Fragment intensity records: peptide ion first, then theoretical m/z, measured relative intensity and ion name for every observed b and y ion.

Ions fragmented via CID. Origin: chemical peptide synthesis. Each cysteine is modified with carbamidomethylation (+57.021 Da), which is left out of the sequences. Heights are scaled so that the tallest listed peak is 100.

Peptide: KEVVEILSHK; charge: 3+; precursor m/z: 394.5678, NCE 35
[
- 142.589, 1 (y2^2)
- 147.113, 4 (y1)
- 179.110, 1 (b3^2)
- 186.106, 2 (y3^2)
- 228.644, 1 (b4^2)
- 242.648, 23 (y4^2)
- 258.145, 3 (b2)
- 284.172, 7 (y2)
- 293.166, 4 (b5^2)
- 299.190, 73 (y5^2)
- 349.708, 3 (b6^2)
- 357.213, 7 (b3)
- 363.711, 4 (y6^2)
- 371.204, 84 (y3)
- 406.250, 2 (b7^2)
- 413.245, 4 (y7^2)
- 456.282, 20 (b4)
- 462.779, 13 (y8^2)
- 484.288, 100 (y4)
- 518.295, 15 (b9^2)
- 527.301, 31 (y9^2)
- 585.324, 60 (b5)
- 597.372, 27 (y5)
- 698.408, 30 (b6)
- 726.414, 5 (y6)
- 811.492, 1 (b7)
- 825.483, 2 (y7)
- 898.524, 1 (b8)
- 924.551, 1 (y8)
]

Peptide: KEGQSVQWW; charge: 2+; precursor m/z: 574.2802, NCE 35
[
- 205.097, 37 (y1)
- 222.116, 1 (b4^2)
- 258.145, 2 (b2)
- 315.166, 8 (b3)
- 379.196, 1 (b7^2)
- 391.176, 74 (y2)
- 443.225, 16 (b4)
- 472.235, 11 (b8^2)
- 519.235, 27 (y3)
- 530.257, 7 (b5)
- 618.303, 4 (y4)
- 629.325, 53 (b6)
- 705.336, 12 (y5)
- 757.384, 99 (b7)
- 833.394, 1 (y6)
- 890.416, 5 (y7)
- 943.463, 100 (b8)
- 1019.458, 1 (y8)
]

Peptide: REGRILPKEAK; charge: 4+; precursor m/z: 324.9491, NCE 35
[
- 109.579, 1 (y2^2)
- 147.113, 6 (y1)
- 159.101, 1 (y4^3)
- 167.096, 1 (b4^3)
- 172.090, 1 (b3^2)
- 174.100, 1 (y3^2)
- 218.150, 13 (y2)
- 229.146, 1 (y6^3)
- 238.147, 1 (y4^2)
- 242.485, 1 (b6^3)
- 250.140, 8 (b4^2)
- 266.841, 1 (y7^3)
- 274.836, 1 (b7^3)
- 286.151, 23 (b2)
- 306.682, 23 (b5^2)
- 317.535, 6 (b8^3)
- 318.875, 1 (y8^3)
- 337.882, 63 (y9^3)
- 343.172, 1 (b3)
- 343.216, 1 (y6^2)
- 347.193, 10 (y3)
- 360.549, 26 (b9^3)
- 363.224, 100 (b6^2)
- 384.228, 20 (b10^3)
- 399.758, 1 (y7^2)
- 411.751, 12 (b7^2)
- 475.798, 31 (b8^2)
- 499.274, 1 (b4)
- 506.319, 1 (y9^2)
- 540.320, 1 (b9^2)
- 570.840, 1 (y10^2)
- 572.340, 2 (y5)
- 575.838, 1 (b10^2)
- 612.358, 1 (b5)
- 685.424, 1 (y6)
- 725.442, 1 (b6)
- 822.494, 1 (b7)
]

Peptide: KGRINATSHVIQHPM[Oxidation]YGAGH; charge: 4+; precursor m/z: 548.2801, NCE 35
[
- 156.077, 7 (y1)
- 171.082, 2 (y4^2)
- 186.124, 1 (b2)
- 190.455, 1 (b5^3)
- 213.098, 4 (y2)
- 214.134, 1 (b6^3)
- 228.158, 2 (b4^2)
- 284.135, 3 (y3)
- 285.180, 2 (b5^2)
- 320.698, 2 (b6^2)
- 326.131, 3 (y6^2)
- 338.480, 2 (y9^3)
- 341.157, 7 (y4)
- 371.222, 5 (b7^2)
- 393.232, 5 (b11^3)
- 409.198, 4 (y11^3)
- 414.738, 5 (b8^2)
- 435.918, 6 (b12^3)
- 443.187, 8 (y8^2)
- 454.884, 12 (y12^3)
- 455.309, 27 (b4)
- 481.604, 6 (b13^3)
- 483.267, 14 (b9^2)
- 483.895, 27 (y13^3)
- 504.220, 23 (y5)
- 507.217, 13 (y9^2)
- 513.955, 10 (b14^3)
- 517.577, 16 (y14^3)
- 532.802, 100 (b10^2)
- 562.967, 12 (b15^3)
- 563.759, 22 (y10^2)
- 569.352, 10 (b5)
- 579.271, 6 (y16^3)
- 589.344, 22 (b11^2)
- 613.293, 23 (y11^2)
- 617.321, 11 (b16^3)
- 636.328, 14 (b17^3)
- 640.389, 8 (b6)
- 651.255, 16 (y6)
- 653.373, 24 (b12^2)
- 660.007, 14 (b18^3)
- 681.822, 17 (y12^2)
- 688.006, 28 (y19^3)
- 721.902, 84 (b13^2)
- 725.338, 6 (y13^2)
- 741.437, 4 (b7)
- 748.308, 16 (y7)
- 770.429, 5 (b14^2)
- 811.381, 5 (y15^2)
- 828.469, 5 (b8)
- 868.402, 2 (y16^2)
- 885.367, 3 (y8)
- 925.478, 4 (b16^2)
- 965.528, 1 (b9)
- 989.507, 1 (b18^2)
- 1013.426, 1 (y9)
- 1031.505, 1 (y19^2)
- 1064.596, 1 (b10)
- 1126.510, 1 (y10)
- 1177.680, 1 (b11)
- 1225.578, 1 (y11)
- 1305.739, 1 (b12)
]

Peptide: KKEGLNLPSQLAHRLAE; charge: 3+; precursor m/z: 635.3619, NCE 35
[
- 219.098, 2 (y2)
- 222.134, 1 (b4^2)
- 257.197, 4 (b2)
- 313.174, 9 (y5^2)
- 332.182, 2 (y3)
- 348.693, 4 (y6^2)
- 386.240, 2 (b3)
- 392.240, 2 (b7^2)
- 405.235, 4 (y7^2)
- 440.766, 4 (b8^2)
- 443.261, 2 (b4)
- 469.264, 4 (y8^2)
- 484.282, 4 (b9^2)
- 488.283, 25 (y4)
- 548.311, 14 (b10^2)
- 556.345, 5 (b5)
- 561.307, 31 (y10^2)
- 604.854, 14 (b11^2)
- 625.342, 28 (y5)
- 640.372, 1 (b12^2)
- 670.388, 4 (b6)
- 674.870, 8 (y12^2)
- 696.379, 33 (y6)
- 708.902, 6 (b13^2)
- 731.412, 5 (y13^2)
- 759.923, 14 (y14^2)
- 783.472, 15 (b7)
- 786.952, 7 (b14^2)
- 809.463, 14 (y7)
- 824.444, 60 (y15^2)
- 843.494, 6 (b15^2)
- 879.013, 34 (b16^2)
- 880.525, 16 (b8)
- 888.492, 100 (y16^2)
- 937.521, 4 (y8)
- 967.557, 3 (b9)
- 1024.553, 4 (y9)
- 1095.616, 2 (b10)
- 1121.606, 10 (y10)
- 1208.700, 1 (b11)
- 1234.690, 1 (y11)
- 1279.737, 2 (b12)
- 1348.733, 1 (y12)
- 1518.839, 1 (y14)
]

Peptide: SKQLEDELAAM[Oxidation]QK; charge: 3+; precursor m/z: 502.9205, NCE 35
[
- 138.089, 1 (y2^2)
- 147.113, 1 (y1)
- 211.607, 1 (y3^2)
- 216.134, 7 (b2)
- 229.142, 1 (b4^2)
- 247.126, 5 (y4^2)
- 275.171, 3 (y2)
- 282.644, 20 (y5^2)
- 293.663, 1 (b5^2)
- 339.186, 17 (y6^2)
- 344.193, 1 (b3)
- 351.177, 2 (b6^2)
- 415.698, 18 (b7^2)
- 422.207, 22 (y3)
- 457.277, 4 (b4)
- 461.221, 5 (y8^2)
- 472.240, 96 (b8^2)
- 493.244, 91 (y4)
- 507.759, 4 (b9^2)
- 525.742, 5 (y9^2)
- 543.277, 23 (b10^2)
- 564.281, 100 (y5)
- 582.284, 2 (y10^2)
- 586.320, 9 (b5)
- 616.795, 7 (b11^2)
- 646.314, 23 (y11^2)
- 677.365, 12 (y6)
- 680.824, 7 (b12^2)
- 701.346, 3 (b6)
- 710.361, 1 (y12^2)
- 806.408, 1 (y7)
- 830.389, 19 (b7)
- 921.435, 1 (y8)
- 943.473, 12 (b8)
- 1014.510, 2 (b9)
- 1085.547, 1 (b10)
- 1232.583, 1 (b11)
]